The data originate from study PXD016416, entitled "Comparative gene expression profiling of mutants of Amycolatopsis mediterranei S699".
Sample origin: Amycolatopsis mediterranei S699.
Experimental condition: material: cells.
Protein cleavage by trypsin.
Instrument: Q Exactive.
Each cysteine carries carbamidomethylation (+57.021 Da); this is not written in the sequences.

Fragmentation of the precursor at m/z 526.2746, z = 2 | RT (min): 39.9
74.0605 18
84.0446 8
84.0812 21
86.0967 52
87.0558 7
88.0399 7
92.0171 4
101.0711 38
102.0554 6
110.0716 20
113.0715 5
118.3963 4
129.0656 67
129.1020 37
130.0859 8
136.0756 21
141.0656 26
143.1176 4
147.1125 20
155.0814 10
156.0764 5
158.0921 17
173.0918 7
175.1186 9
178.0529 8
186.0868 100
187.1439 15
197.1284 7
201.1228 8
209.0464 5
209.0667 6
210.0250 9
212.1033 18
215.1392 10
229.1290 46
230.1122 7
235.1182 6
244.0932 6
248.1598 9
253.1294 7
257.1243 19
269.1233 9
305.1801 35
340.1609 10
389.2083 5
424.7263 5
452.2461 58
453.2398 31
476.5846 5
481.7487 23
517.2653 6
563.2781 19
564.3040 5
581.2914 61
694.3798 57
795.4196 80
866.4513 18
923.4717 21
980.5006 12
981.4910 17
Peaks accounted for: 147.1125 (y1 +K), 248.1598 (y2 +T), 305.1801 (y3 +G), 452.2461 (y4 +F), 581.2914 (y5 +E), 694.3798 (y6 +L), 795.4196 (y7 +T), 866.4513 (y8 +A), 923.4717 (y9 +G), 980.5006 (y10 +G), 129.0656 (b2 +AG), 186.0868 (b3 +G), 257.1243 (b4 +A), 129.1020 (y1-H2O), 130.0859 (y1-NH3), 563.2781 (y5-H2O), 389.2083 (y7-H2O++), 424.7263 (y8-H2O++), 481.7487 (y10-H2O++), 340.1609 (b5-H2O), 453.2398 (b6-H2O), 101.0711 (a2), 158.0921 (a3), 229.1290 (a4), 517.2653 (precursor-H2O++), 155.0814 (int AT-H2O), 173.0918 (int AT), 187.1439 (int TL-CO), 197.1284 (int TL-H2O), 212.1033 (int GAT-H2O), 215.1392 (int TL), 230.1122 (int GAT), 74.0605 (imm T), 84.0446 (imm E-H2O), 84.0812 (imm K-NH3), 86.0967 (imm L/I), 102.0554 (imm E)
Peptide candidates:
1. AGGATLEFGTK (very strong, 99%)
Molecular formula: C46H74N12O16
Error: +0.1 ppm
Intensity explained: 83%
Bond coverage: 10 of 10
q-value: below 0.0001
Protein: FAD-dependent oxidoreductase (RAM_27735, A0A9R0UAN8)
Taxon: Amycolatopsis mediterranei
Residues whose order the peaks leave open: none